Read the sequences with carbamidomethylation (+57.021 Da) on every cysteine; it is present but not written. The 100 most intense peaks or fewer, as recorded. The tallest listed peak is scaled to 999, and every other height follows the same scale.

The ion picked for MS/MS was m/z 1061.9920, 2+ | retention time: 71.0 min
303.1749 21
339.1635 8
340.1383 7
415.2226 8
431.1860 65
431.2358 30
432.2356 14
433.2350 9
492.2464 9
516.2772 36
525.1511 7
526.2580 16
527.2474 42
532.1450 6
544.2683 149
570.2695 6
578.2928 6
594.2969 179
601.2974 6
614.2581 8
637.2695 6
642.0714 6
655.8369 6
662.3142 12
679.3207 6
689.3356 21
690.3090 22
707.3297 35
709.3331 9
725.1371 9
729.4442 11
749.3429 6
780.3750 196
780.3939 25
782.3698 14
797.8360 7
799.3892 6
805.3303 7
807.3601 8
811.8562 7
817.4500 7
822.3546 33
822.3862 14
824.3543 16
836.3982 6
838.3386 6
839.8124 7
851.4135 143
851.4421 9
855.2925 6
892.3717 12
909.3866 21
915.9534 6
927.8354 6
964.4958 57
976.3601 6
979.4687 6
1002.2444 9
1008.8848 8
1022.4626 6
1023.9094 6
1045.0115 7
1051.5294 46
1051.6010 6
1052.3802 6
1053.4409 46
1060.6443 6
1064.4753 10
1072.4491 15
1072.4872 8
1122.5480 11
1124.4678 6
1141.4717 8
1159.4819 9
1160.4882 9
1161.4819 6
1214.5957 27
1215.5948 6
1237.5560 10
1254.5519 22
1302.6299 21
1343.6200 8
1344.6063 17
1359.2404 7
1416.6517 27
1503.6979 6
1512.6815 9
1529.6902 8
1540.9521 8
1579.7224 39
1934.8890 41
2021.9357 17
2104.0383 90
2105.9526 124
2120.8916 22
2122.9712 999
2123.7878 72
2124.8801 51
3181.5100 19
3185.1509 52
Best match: TSQNIYDSYSLAWYQQR - confident
Elemental formula: C95H135N25O31
Calculated monoisotopic mass: 2121.9756 Da
Cleavages seen: 14 of 16
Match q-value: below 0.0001
Measured neutral mass: 2121.969 Da
Order not shown by the fragments: Q3-N4, Q16-R17
Fragment matches:
- 303.1749: y2+
- 431.1860: b4+
- 431.2358: y3+
- 432.2356: y3+ M+1
- 516.2772: a5+
- 526.2580: b5-H2O+
- 527.2474: b5-NH3+
- 544.2683: b5+
- 594.2969: y4+
- 689.3356: b6-H2O+
- 690.3090: b6-NH3+
- 707.3297: b6+
- 780.3750: y5+
- 805.3303: b7-NH3+
- 822.3546: b7+
- 851.4135: y6+
- 892.3717: b8-NH3+
- 909.3866: b8+
- 964.4958: y7+
- 1051.5294: y8+
- 1072.4491: b9+
- 1141.4717: b10-H2O+
- 1159.4819: b10+
- 1160.4882: b10+ M+1
- 1161.4819: b10+ M+2
- 1214.5957: y9+
- 1215.5948: y9+ M+1
- 1254.5519: b11-H2O+
- 1343.6200: b12+
- 1416.6517: y11+
- 1512.6815: b13-NH3+
- 1529.6902: b13+
- 1579.7224: y12+
- 1934.8890: y15+
- 2021.9357: y16+
- 2122.9712: parent+

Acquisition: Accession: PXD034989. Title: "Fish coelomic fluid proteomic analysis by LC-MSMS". The digesting enzyme was trypsin. Note that the instrument was timsTOF Pro.